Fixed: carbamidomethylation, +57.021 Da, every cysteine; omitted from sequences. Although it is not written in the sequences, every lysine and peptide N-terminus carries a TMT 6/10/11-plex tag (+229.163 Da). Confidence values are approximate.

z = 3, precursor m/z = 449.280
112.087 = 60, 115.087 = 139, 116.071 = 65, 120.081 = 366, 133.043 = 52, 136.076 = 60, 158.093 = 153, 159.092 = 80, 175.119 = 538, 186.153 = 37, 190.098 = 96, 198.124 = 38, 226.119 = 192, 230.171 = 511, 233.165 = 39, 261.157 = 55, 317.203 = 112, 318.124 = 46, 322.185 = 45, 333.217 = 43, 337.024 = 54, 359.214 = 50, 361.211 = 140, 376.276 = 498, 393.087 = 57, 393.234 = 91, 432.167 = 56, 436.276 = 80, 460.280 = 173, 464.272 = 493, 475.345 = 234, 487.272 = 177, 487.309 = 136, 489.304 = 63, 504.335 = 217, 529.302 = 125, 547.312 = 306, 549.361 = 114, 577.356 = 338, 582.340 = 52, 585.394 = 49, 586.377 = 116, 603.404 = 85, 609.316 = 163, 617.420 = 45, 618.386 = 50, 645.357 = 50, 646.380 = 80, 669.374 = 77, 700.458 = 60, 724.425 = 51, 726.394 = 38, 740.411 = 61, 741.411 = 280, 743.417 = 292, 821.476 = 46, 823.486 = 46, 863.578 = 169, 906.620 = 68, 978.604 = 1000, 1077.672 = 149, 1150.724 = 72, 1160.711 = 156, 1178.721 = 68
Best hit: MVSVPQVK
Confidence: 0.99
Competing matches: n/a
Monoisotopic mass: 1344.8205 Da
Matched intensity: 26%
Bond coverage: 7 of 7
Source protein: Transmembrane 7 superfamily member 3 (TM7SF3, Q9NS93)
Protein's organism: Homo sapiens
Precursor neutral mass: 1344.818 Da
Residues whose order the peaks leave open: none
Fragment ions: 230.171 whole tag, 376.276 y1, 547.312 b3, 475.345 y2, 460.280 b2, 361.211 b1, 529.302 b3-18, 586.377 y3-17, 603.404 y3, 646.380 b4, 700.458 y4, 618.386 a4, 585.394 y3-18, 333.217 a1

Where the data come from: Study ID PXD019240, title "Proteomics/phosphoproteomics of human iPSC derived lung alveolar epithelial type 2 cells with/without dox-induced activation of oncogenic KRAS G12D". The sample is from Homo sapiens. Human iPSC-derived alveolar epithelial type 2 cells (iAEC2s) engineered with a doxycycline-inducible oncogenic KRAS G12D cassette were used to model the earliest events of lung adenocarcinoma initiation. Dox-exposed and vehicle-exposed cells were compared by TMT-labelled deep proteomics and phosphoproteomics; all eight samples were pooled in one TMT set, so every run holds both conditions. Sample details: strain: iPSC line with NKX2-1 GFP and SFTPC tdTomato reporters; material: iPSC-derived alveolar epithelial type 2 cells; genotype: doxycycline-inducible KRAS G12D in AAVS1; extract: whole proteome; tmt mix: doxycycline vs vehicle. The peptides result from digestion with trypsin. The data come from Q Exactive HF-X. Processing: isotope clusters collapsed and converted to charge 1; other peaks left as measured.